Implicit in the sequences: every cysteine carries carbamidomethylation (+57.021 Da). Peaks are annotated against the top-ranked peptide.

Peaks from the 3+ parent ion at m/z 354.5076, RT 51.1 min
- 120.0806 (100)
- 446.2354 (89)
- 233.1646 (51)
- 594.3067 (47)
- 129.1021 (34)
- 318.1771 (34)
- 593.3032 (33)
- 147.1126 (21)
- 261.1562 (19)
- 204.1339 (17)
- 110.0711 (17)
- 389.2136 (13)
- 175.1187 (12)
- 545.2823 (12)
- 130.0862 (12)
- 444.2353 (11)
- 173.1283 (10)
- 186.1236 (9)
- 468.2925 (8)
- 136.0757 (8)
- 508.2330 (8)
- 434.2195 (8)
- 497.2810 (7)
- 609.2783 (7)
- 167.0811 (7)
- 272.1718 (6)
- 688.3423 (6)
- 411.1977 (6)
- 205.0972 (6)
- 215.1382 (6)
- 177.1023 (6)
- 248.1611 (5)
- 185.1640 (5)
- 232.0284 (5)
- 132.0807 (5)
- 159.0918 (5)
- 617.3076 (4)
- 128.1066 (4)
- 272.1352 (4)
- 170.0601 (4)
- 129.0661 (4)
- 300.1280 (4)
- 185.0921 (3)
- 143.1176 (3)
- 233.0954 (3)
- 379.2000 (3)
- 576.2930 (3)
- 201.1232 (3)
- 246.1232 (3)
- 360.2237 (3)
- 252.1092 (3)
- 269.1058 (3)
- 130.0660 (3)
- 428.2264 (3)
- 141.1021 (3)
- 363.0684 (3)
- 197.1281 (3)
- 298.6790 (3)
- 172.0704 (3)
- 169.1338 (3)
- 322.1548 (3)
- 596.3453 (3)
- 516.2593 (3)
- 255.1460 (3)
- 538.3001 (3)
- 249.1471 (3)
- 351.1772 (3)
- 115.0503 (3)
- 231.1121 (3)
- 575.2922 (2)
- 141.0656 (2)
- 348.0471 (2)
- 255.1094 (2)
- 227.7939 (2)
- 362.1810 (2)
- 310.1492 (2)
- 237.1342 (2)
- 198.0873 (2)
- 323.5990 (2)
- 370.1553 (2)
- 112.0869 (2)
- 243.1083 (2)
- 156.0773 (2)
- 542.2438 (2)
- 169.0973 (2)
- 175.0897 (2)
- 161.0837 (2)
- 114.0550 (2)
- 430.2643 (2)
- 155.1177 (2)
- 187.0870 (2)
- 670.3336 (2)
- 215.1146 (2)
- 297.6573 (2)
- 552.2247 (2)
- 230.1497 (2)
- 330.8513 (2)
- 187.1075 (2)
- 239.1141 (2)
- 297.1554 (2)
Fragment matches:
110.0711 imm. H
129.1021 y(1)-H2O
130.0862 y(1)-NH3
147.1126 y(1)
215.1382 a(2)
230.1497 y(2)-H2O
248.1611 y(2)
379.2000 y(3)
516.2593 y(4)
617.3076 y(5)
670.3336 y(6)-H2O
688.3423 y(6)
Peptide call: LEMATHMTK, probability 0.90
PTMs: none; Elemental formula: C44H76N12O14S2; Monoisotopic mass: 1060.5045 Da; Cleavages seen: 6 of 8; Protein match: Switch-associated protein 70 (Swap70, Q6A028); Order not fixed by the main ion series: L1-M3
Another precursor seems to contribute: LFGAGGGK/2 at m/z 353.70, with y(2) 204.1339, y(3) 261.1562, y(4) 318.1771, y(5) 389.2136, y(6) 446.2354, y(7) 593.3032

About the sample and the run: The biological source of the sample is Mus musculus. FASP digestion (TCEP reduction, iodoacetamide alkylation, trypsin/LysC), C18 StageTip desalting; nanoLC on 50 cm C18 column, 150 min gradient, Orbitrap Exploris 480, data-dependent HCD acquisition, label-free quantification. Peptides were generated by digestion with trypsin. Spectra were acquired by HCD fragmentation; the instrument was Orbitrap Exploris 480.